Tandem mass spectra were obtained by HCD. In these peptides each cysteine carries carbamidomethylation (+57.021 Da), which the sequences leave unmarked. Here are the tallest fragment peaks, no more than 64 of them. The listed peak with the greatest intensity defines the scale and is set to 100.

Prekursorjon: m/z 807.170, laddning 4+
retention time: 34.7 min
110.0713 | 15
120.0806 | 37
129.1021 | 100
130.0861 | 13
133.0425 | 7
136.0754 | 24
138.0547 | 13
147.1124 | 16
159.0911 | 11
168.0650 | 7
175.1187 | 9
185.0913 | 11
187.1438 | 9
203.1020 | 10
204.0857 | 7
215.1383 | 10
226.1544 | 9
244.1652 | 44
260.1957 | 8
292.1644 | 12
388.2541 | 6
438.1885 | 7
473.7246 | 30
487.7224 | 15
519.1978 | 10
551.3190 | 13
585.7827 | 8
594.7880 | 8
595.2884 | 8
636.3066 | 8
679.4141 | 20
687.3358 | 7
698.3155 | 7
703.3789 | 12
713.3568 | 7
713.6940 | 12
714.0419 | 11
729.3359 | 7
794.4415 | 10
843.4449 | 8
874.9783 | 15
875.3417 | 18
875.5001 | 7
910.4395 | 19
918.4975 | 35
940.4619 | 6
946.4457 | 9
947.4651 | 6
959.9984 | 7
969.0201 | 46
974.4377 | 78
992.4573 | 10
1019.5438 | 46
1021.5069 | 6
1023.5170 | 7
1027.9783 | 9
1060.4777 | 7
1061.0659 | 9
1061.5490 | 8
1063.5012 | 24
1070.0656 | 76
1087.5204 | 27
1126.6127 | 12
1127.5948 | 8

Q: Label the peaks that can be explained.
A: {"Imm-H": 110.0713, "Imm-F": 120.0806, "y1-H2O": 129.1021, "y1-NH3": 130.0861, "Imm-Y": 136.0754, "y1": 147.1124, "internal-TT-H2O": 185.0913, "internal-IT-CO": 187.1438, "internal-TT": 203.1020, "internal-IT": 215.1383, "y2": 260.1957, "internal-KY": 292.1644, "y3": 388.2541, "b8²⁺": 438.1885, "b9²⁺": 487.7224, "b4": 519.1978, "y4": 551.3190, "b11-H2O²⁺": 585.7827, "b11²⁺": 594.7880, "b11²⁺+i": 595.2884, "b12-H2O²⁺": 636.3066, "y5": 679.4141, "y6": 794.4415, "y14²⁺": 874.9783, "b9-CH4SO": 910.4395, "y15²⁺": 918.4975, "a9": 946.4457, "y16²⁺": 969.0201, "b9": 974.4377, "y17²⁺": 1019.5438, "b10-CH4SO": 1023.5170, "y18-H2O²⁺": 1061.0659, "y18-NH3²⁺": 1061.5490, "y18²⁺": 1070.0656, "b10": 1087.5204, "y19²⁺": 1126.6127}

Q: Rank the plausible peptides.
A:
- FSM[+15.9949]HPTTGVITTTSSQLDRELIDKYQLK | very strong